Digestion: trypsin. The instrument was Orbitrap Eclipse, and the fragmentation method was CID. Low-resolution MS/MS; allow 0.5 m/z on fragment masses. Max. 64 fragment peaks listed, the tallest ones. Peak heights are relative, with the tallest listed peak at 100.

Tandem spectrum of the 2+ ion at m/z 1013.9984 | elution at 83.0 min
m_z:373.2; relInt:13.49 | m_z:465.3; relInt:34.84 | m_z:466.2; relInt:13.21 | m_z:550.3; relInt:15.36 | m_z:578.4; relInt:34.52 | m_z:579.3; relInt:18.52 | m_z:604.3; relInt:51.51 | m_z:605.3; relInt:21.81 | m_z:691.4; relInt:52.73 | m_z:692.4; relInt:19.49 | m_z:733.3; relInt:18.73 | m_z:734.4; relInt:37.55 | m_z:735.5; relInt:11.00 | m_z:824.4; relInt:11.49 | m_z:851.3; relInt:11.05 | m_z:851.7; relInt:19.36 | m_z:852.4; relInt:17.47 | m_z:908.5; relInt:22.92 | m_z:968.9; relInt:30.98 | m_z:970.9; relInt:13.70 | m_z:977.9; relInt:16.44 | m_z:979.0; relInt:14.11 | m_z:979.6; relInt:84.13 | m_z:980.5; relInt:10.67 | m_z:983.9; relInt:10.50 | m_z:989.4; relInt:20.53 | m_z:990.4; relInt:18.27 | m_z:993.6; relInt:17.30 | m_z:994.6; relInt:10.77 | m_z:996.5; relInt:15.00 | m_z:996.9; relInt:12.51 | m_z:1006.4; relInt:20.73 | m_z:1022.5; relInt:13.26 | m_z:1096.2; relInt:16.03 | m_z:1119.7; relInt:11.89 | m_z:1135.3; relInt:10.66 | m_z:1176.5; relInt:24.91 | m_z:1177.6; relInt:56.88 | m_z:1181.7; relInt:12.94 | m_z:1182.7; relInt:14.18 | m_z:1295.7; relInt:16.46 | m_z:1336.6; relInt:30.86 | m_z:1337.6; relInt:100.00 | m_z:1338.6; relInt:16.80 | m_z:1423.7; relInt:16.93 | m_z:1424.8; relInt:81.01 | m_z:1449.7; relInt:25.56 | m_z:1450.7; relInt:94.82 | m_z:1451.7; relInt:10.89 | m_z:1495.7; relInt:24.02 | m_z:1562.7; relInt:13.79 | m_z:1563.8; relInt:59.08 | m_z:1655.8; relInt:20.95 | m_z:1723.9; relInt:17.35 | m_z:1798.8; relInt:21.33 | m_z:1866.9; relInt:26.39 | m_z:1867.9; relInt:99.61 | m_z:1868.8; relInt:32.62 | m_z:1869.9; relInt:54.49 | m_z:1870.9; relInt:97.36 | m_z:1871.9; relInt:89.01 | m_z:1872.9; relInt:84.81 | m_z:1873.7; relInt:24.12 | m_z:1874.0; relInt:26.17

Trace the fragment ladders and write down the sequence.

Neutral mass 2025.982 Da (precursor m/z 1013.9984, 2+).

y ions: C-terminus first, starting mass water plus a proton (19.018):
y(n) 373.2: +354.2 = residues left unassigned
y(n) 604.3: +231.1 = a gap, perhaps A + C(+57.02)
y(n) 733.3: +129.0 = E
y(n) 1006.4: +273.1 = a gap, perhaps C(+57.02) + L/I, or S + W
y(n) 1119.7: +113.3 = L/I
y(n) 1176.5: +56.8 = G
y(n) 1336.6: +160.1 = C(+57.02)
y(n) 1449.7: +113.1 = L/I
y(n) 1562.7: +113.0 = L/I
Subtracting the last y ion from MH+: 464.3 = C(+57.02) with the terminal +304.21

b ions in order from the N-terminus, measured from a proton (1.007):
b1 465.3: +464.3 = C(+57.02) with the terminal +304.21
b2 578.4: +113.1 = L/I
b3 691.4: +113.0 = L/I
b5 908.5: +217.1 = a gap, perhaps C(+57.02) + G
b7 1181.7: +273.2 = a gap, perhaps C(+57.02) + L/I, or S + W
b9 1423.7: +242.0 = a gap, perhaps E + L/I, or N + Q

b 1181.7 plus y 1006.4 differs from the neutral mass plus two protons by 160.1 = C(+57.02)
b 1181.7 plus y 733.3 differs from the neutral mass plus two protons by 113.0 = L/I

So far the sequence reads [+304.2071]-C[+57.0215]LLC[+57.0215]GLC[+57.0215]LE[231.1 Da][354.2 Da], with masses in place of the unread parts. L is written for L/I.

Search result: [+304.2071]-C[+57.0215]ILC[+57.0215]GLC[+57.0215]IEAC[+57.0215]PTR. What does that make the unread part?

231.1 Da is AC[+57.0215], whose residues add up to 231.068.
354.2 Da is PTR, whose residues add up to 354.202.
Calculated mass 2025.979 Da; observed 2025.982 Da.

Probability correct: 99%
Explained peaks: y3 (373.2), b1 (465.3), b1 M+1 (466.2), a2 (550.3), b2 (578.4), y5 (604.3), y5 M+1 (605.3), b3 (691.4), b3 M+1 (692.4), y6 (733.3), b5 (908.5), y8-NH3 (989.4), a6 (993.6), y8 (1006.4), y9 (1119.7), y10 (1176.5), b7 (1181.7), y11 (1336.6), b9 (1423.7), y12 (1449.7), y13 (1562.7)